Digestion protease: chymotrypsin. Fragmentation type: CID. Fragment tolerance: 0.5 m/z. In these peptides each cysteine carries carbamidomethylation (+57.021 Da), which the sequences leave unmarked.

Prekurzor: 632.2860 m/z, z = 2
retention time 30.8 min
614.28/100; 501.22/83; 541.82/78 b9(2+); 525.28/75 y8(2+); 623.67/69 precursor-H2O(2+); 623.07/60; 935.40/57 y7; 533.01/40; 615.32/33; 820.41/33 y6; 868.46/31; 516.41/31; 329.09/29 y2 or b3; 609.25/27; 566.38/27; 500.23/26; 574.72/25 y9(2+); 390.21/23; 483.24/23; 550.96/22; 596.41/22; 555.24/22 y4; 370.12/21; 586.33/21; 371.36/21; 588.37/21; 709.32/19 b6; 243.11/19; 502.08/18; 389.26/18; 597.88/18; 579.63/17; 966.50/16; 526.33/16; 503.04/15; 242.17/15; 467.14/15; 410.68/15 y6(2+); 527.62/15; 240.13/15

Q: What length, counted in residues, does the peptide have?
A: Residue count: 10.

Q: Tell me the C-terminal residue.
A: That is tyrosine (Y).

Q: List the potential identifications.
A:
#1 DVNDHKPEFY (99%)

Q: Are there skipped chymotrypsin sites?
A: 1: after F9.